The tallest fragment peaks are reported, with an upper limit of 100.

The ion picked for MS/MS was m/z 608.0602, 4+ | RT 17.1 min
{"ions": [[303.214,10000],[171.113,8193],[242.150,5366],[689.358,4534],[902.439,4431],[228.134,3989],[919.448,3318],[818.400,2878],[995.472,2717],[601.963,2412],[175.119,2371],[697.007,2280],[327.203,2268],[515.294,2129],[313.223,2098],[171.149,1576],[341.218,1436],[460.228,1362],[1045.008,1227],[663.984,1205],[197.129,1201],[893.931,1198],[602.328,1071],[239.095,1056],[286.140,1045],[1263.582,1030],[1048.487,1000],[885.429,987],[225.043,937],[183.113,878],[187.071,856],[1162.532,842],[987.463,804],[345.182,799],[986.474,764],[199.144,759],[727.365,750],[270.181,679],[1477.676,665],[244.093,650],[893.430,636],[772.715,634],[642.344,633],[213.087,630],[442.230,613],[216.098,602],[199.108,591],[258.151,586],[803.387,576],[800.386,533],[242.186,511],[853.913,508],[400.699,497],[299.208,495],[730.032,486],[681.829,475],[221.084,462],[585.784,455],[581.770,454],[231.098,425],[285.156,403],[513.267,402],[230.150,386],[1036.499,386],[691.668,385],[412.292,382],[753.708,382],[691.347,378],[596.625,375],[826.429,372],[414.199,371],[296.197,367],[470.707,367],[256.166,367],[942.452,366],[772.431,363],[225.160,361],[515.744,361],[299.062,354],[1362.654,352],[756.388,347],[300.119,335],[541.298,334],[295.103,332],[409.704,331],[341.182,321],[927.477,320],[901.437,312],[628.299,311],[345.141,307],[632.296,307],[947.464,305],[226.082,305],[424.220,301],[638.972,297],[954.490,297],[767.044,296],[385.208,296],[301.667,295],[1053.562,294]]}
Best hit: LGAVVGEPTKDVTNETESSPDKR
Confidence: 99%
Modifications: none
Monoisotopic mass: 2428.2082 Da
Share of listed intensity explained: 84%
Bonds covered: 20 of 22
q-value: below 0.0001
Fragment ions:
ion	m/z
b2	171.113
int. VV-CO	171.149
y1	175.119
int. GE	187.071
int. PT	199.108
int. VV	199.144
int. PD	213.087
int. TN	216.098
int. NE-H2O	226.082
int. GAV	228.134
int. TK	230.150
int. ET	231.098
b3	242.150
int. NE	244.093
int. VVG	256.166
y4 2+	258.151
int. AVV	270.181
int. VGE	286.140
int. SPD	300.119
y5 2+	301.667
y2	303.214
a4	313.223
int. PTK	327.203
int. PDK	341.182
b4	341.218
int. TNE	345.141
y6 2+	345.182
int. VVGE	385.208
y7-H2O 2+	400.699
y7 2+	409.704
int. PTKD	442.230
y8 2+	460.228
y4	515.294
y9-H2O 2+	515.744
int. PTKDV	541.298
y10 2+	581.770
y16 3+	601.963
y5	602.328
y11 2+	632.296
int. PTKDVT	642.344
y18 3+	663.984
y12 2+	681.829
y6	689.358
y19 3+	697.007
y20 3+	730.032
y21 3+	753.708
y22 3+	772.715
y7-H2O	800.386
y14 2+	803.387
y7	818.400
y15 2+	853.913
y16-H2O 2+	893.430
y16-NH3 2+	893.931
y8-H2O	901.437
y16 2+	902.439
y8	919.448
y18-H2O 2+	986.474
y18 2+	995.472
y19-NH3 2+	1036.499
y19 2+	1045.008
y9	1048.487
y10	1162.532
y11	1263.582
y12	1362.654
y13	1477.676

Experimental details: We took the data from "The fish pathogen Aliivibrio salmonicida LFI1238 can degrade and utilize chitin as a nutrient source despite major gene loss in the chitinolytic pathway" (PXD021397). The analysed material came from Aliivibrio salmonicida LFI1238. Conditions of this sample: strain: LFI1238; medium: minimal medium with 1% beta-chitin as sole carbon source; time: mid-exponential phase. Protein digestion was performed with trypsin. Fragmentation was carried out by HCD, with Q Exactive as the instrument.